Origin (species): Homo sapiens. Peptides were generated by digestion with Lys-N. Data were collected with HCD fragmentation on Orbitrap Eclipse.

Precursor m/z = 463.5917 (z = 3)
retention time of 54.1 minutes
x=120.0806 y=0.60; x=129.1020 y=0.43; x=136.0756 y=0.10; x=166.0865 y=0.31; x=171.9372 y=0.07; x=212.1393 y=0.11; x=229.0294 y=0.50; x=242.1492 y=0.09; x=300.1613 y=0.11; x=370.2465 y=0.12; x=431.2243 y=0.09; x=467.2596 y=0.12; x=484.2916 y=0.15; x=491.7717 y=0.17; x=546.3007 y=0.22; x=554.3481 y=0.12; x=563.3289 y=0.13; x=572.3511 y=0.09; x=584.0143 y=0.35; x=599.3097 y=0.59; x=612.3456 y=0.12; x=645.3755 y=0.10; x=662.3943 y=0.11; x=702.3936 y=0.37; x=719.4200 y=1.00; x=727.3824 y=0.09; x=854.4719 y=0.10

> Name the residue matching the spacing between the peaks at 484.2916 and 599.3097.
Gap 115.0181: aspartate (D), residue mass 115.0269.

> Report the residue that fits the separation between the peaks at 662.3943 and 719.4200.
Peak-to-peak difference 57.0257; matches glycine (G), residue mass 57.0215.

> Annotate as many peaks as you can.
y1+	166.0865
y4+	563.3289
y5+	662.3943
y6+	719.4200
b3+	370.2465
b4+	484.2916
b5+	599.3097
b5++	300.1613
b7+	727.3824
b9++	491.7717
b11++	612.3456
y4-NH3+	546.3007
y5-NH3+	645.3755
y6-NH3+	702.3936
b4-NH3+	467.2596
int. IQ	242.1492
imm F	120.0806

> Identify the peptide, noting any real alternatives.
KIQNDAGVRIQF 0.99

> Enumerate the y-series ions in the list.
y1, y4, y5 and y6.